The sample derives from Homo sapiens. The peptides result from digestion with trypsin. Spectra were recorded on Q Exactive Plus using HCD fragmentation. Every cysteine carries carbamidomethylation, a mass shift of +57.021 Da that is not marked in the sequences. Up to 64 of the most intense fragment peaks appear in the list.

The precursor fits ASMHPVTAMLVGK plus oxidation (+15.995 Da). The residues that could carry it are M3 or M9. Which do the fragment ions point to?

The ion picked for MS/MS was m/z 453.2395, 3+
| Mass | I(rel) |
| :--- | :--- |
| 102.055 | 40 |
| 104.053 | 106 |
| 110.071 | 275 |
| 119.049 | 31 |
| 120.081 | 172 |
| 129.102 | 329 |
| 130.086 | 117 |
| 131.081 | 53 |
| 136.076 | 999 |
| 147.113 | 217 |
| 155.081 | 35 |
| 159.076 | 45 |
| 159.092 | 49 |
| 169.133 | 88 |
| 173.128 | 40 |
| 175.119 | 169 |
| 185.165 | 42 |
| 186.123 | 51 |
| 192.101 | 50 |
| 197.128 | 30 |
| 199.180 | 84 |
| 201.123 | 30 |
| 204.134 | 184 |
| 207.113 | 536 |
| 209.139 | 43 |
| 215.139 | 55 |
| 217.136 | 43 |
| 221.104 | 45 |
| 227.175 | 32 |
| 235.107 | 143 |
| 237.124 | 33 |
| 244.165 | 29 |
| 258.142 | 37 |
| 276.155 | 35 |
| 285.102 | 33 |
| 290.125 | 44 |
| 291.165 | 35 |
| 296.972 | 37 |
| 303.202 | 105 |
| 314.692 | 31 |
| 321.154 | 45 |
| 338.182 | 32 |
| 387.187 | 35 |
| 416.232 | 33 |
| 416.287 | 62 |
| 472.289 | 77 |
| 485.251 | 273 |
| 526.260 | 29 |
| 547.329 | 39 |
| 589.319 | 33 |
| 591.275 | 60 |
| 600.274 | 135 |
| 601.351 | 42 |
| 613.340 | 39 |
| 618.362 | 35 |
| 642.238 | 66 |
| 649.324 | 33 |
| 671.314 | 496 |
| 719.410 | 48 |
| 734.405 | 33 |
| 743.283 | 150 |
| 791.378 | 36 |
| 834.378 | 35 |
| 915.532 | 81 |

Assigned site M3: ASM[Oxidation]HPVTAMLVGK. Modification at M3 explains y5 at 547.329, y7 at 719.410 and y9 at 915.532; modification at M9 does not.

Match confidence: confident
Interpreted peaks: {"y1": 147.113, "y2": 204.134, "y3": 303.202, "y4": 416.287, "y5": 547.329, "y6": 618.362, "y7": 719.410, "y9": 915.532, "b2": 159.076, "y1-H2O": 129.102, "y1-NH3": 130.086, "y2-H2O": 186.123, "a2": 131.081, "int(PVTAML)": 613.340, "imm(M)": 104.053, "imm(H)": 110.071}
Probably co-isolated: AYADFYR (2+), giving y1 175.119, b2 235.107, y2 338.182, y3 485.251, y4 600.274, y5 671.314, y6 834.378